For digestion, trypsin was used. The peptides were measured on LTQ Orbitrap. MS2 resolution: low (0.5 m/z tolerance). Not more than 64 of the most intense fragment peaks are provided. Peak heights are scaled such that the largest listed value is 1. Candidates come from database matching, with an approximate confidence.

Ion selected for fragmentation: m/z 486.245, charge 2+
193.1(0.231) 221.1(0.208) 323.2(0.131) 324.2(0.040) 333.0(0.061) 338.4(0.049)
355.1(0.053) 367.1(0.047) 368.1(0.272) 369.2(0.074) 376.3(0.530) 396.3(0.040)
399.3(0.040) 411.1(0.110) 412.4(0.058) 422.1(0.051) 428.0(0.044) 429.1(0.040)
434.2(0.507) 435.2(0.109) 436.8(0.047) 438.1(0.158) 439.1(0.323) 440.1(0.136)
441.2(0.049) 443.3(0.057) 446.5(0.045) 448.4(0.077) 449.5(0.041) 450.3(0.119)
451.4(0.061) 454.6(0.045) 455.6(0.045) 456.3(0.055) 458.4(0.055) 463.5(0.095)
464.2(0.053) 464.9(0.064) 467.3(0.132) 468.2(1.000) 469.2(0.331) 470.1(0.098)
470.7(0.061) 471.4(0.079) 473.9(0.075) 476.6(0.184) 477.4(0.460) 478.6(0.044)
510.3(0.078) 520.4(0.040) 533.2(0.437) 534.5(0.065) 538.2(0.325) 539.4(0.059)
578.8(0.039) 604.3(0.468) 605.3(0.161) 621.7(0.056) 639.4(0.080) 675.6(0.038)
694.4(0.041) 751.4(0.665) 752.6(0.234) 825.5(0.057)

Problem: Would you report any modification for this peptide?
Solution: Yes, the peptide is modified: carbamidomethylation on E7.

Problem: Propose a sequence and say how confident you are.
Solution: GYFAVTE(+57.02)K (0.90)

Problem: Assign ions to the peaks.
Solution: 751.4: y6; 376.3: y6^2+; 434.2: y3; 604.3: y5; 477.4: precursor-H2O^2+; 533.2: y4; 538.2: b5; 439.1: b4; 368.1: b3; 752.6: y6 isotope; 193.1: a2; 221.1: b2; 605.3: y5 isotope; 435.2: y3 isotope; 639.4: b6; 510.3: a5; 369.2: b3 isotope; 539.4: b5 isotope; 825.5: b7

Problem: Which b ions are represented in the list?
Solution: b2, b3, b4, b5, b6 and b7.